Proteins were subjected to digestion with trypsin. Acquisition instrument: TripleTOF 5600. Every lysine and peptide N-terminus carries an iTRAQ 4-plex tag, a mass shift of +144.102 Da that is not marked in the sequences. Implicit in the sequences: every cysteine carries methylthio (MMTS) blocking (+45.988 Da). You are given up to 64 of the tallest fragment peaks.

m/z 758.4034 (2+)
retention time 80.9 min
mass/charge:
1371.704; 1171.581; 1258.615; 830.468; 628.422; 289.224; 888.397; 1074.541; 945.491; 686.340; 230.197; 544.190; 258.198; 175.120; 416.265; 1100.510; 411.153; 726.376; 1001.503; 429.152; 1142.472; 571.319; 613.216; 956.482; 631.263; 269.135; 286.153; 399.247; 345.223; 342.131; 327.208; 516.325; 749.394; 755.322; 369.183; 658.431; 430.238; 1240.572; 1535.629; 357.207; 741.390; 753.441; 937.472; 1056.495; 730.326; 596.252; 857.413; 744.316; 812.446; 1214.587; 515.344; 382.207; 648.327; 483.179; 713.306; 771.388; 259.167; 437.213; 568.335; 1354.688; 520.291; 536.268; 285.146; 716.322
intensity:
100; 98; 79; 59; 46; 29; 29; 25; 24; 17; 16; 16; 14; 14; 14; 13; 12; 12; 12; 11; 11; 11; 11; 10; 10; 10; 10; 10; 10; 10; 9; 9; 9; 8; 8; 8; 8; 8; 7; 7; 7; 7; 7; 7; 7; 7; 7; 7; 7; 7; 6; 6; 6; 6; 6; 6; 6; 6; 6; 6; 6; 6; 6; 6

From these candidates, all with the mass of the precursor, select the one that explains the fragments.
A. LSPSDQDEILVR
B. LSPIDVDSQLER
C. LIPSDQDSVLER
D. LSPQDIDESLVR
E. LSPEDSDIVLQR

(E)
Match counts for b and y ions: 6 for A, 6 for B, 3 for C, 6 for D and 14 for E.

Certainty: 0.99
Peaks accounted for: 175.120 -> y1, 230.197 -> a1, 258.198 -> b1, 286.153 -> y2-NH3, 345.223 -> b2, 416.265 -> y3, 544.190 -> int. PEDSD, 571.319 -> b4, 628.422 -> y5, 686.340 -> b5, 749.394 -> p-H2O++, 830.468 -> y7, 888.397 -> b7, 945.491 -> y8, 1001.503 -> b8, 1074.541 -> y9, 1171.581 -> y10, 1258.615 -> y11